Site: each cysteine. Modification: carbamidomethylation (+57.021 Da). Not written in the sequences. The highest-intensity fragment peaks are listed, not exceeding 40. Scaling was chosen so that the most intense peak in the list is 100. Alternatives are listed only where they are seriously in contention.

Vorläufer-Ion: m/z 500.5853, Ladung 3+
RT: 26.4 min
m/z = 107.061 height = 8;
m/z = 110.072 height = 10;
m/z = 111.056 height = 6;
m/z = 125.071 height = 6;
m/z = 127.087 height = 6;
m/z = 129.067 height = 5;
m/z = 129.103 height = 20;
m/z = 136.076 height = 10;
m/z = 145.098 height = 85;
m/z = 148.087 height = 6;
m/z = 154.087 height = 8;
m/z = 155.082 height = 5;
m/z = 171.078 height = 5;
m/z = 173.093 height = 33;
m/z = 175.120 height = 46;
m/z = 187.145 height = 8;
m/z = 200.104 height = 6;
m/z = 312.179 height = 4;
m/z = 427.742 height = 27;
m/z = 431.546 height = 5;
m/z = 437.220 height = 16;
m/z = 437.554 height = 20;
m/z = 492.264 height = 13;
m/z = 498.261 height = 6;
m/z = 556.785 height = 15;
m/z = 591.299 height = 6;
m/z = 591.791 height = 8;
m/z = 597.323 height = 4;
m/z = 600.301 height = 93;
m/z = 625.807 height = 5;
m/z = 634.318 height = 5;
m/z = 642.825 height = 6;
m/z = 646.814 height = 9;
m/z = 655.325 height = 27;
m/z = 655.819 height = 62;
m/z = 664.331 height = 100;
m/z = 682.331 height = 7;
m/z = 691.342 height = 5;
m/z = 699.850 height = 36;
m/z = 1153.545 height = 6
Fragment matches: imm. H at 110.072, a2 at 145.098, b2-H2O at 155.082, b2 at 173.093, y1 at 175.120, internal AQ at 200.104, y2 at 312.179, y6(2+) at 427.742, y7(2+) at 492.264, y3 at 498.261, y8(2+) at 556.785, y9-H2O(2+) at 591.299, y9-NH3(2+) at 591.791, y4 at 597.323, y9(2+) at 600.301, y10-H2O(2+) at 655.325, y10-NH3(2+) at 655.819, y10(2+) at 664.331, y11-NH3(2+) at 691.342, y11(2+) at 699.850
Sequences that fit: {"TAQSEETRVWHR": 0.99}
Precursor error: +4.2 ppm
Precursor neutral mass: 1498.734 Da
Order not fixed by the main ion series: T7-R8

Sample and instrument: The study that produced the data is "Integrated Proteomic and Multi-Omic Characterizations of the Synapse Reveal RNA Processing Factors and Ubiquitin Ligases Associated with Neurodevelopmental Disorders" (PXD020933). Species listed for the study: Homo sapiens and Mus musculus. Sample conditions: material: cortex; genotype: wild type; treatment: immunoprecipitation with anti-CUL3; time: adult; extract: immunoprecipitate. The digest was prepared with trypsin. The instrument was Q Exactive, and the fragmentation method was HCD.